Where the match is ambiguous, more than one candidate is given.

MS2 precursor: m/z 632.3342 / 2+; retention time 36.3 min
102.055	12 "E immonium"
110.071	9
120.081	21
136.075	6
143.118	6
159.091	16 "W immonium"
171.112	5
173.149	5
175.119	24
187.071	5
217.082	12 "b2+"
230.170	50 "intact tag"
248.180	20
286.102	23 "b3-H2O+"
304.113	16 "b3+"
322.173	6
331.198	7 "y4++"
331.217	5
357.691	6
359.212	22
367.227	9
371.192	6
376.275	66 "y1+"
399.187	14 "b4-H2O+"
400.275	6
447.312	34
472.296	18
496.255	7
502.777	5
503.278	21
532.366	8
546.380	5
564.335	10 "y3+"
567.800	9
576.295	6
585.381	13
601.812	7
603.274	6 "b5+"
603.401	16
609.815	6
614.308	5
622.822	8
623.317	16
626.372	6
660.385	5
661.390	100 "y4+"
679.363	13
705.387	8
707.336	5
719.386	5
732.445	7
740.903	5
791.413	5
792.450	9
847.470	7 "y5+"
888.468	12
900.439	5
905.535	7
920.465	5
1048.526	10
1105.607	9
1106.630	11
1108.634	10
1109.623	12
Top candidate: SESLWPGMK[TMT6plex]
Conf.: near certain
Alternative assignments: none in contention
Modified residues: a TMT 6/10/11-plex tag on K9
Backbone bonds with an ion: 6 of 8
Protein: BMP family ABC transporter substrate-binding protein (DQK91_01575, A0A6P1ZQ49)
Residues the ladder does not order: S1-E2, G7-M8

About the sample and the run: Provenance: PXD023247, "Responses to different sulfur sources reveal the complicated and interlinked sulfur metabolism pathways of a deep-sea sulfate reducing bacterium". The sample comes from Oceanidesulfovibrio marinus. Conditions of this sample: run type: fraction series; strain: CS1; material: cells. Enzyme used for proteolysis: trypsin. Tandem mass spectra were obtained on Q Exactive Plus by means of HCD fragmentation.